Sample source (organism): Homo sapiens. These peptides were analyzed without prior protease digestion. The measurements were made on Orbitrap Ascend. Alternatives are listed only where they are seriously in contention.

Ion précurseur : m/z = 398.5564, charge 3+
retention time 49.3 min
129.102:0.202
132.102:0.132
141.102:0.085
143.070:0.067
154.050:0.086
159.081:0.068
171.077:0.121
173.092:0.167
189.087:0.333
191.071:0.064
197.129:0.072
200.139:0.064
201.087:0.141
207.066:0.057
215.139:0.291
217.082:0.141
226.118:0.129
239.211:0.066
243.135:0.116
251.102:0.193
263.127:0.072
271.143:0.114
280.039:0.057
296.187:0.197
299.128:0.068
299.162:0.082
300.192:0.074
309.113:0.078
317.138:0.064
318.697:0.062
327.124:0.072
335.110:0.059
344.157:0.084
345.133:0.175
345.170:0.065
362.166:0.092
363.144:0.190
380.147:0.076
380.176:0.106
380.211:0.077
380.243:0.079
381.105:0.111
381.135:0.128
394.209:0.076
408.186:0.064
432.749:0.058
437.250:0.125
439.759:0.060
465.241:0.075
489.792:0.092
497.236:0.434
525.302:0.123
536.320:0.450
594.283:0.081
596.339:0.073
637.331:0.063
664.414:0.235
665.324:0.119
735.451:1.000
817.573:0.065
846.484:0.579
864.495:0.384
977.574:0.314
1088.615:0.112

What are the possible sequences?
SEIEAKVRYV (confident)

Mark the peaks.
m/z 735.451: y6
m/z 846.484: y7-H2O
m/z 536.320: y4
m/z 864.495: y7
m/z 189.087: a2
m/z 977.574: y8
m/z 664.414: y5
m/z 217.082: b2
m/z 437.250: y3
m/z 1088.615: y9-H2O
m/z 432.749: y7^2+

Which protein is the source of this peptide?
Talin-1 (TLN1, Q9Y490), residues 290 to 299.